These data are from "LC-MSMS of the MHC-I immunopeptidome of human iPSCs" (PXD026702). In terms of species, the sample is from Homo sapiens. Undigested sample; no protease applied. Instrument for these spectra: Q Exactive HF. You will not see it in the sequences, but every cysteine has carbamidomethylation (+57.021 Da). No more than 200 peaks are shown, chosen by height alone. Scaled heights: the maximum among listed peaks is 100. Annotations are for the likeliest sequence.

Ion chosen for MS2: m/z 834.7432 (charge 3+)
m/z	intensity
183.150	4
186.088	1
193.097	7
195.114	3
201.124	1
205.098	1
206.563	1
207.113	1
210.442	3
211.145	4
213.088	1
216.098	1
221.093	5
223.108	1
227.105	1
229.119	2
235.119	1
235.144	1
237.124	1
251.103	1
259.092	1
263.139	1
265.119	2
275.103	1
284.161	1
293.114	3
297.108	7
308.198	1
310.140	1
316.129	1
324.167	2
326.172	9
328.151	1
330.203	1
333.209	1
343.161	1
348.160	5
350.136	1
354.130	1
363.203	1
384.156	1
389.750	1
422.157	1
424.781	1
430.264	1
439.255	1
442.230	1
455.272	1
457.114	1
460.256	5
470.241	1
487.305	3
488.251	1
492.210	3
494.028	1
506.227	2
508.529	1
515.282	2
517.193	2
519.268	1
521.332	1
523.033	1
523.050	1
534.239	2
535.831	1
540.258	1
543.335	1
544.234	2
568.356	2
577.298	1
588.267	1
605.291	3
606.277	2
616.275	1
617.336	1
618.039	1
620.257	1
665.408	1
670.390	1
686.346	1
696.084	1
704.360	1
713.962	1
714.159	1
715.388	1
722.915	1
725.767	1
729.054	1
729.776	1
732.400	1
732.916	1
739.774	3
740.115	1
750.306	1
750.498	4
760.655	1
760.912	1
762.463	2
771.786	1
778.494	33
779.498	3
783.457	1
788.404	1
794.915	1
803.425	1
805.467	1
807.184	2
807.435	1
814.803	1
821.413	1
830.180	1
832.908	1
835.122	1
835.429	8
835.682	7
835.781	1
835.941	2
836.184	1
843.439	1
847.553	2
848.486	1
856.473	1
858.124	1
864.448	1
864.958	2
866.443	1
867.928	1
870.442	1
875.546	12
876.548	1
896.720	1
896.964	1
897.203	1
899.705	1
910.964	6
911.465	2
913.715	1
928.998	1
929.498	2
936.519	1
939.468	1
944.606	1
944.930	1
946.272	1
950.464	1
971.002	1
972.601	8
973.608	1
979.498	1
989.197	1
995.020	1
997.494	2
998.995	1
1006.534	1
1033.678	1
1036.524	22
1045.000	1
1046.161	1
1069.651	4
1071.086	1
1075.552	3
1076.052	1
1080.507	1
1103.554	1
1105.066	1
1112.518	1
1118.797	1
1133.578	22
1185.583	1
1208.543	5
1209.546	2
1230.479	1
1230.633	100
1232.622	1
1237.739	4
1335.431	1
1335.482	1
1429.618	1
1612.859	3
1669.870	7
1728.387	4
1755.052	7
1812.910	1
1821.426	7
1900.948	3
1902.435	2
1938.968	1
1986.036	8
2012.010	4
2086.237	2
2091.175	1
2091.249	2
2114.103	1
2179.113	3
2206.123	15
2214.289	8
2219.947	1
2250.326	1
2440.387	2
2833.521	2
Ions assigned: b7 at 778.494, b20 at 2206.123, b8 at 875.546, b9 at 972.601, b18 at 1986.036, y2 at 297.108, PPPPA internal at 460.256, b12 at 1237.739, b10 at 1069.651, a7 at 750.498, b7 isotope at 779.498, b5 at 568.356, a8 at 847.553, y4 at 517.193, y3 at 354.130, PET internal at 328.151, PET-H2O internal at 310.140, PPPA internal at 363.203, a9 at 944.606, b9 isotope at 973.608, b20++ at 1103.554, PETYE internal at 620.257, YGY internal at 384.156, b6++ at 333.209, EYG internal at 350.136, b4 at 455.272, b17++ at 928.998, YEE internal at 422.157, b8 isotope at 876.548, b7++ at 389.750, PLP internal at 308.198, b6 at 665.408
Possible sequences: {"GIQRIPLPPPPAPETYEEYGYD": 0.90}
Molecular formula: C116H168N26O36 | Mass error: -1.5 ppm | Cleavages seen: 12 of 21 | Taxon: Homo sapiens | Neutral mass: 2501.208 Da | Residues whose order the peaks leave open: G1-R4, P11-A12, P13-E17, Y21-D22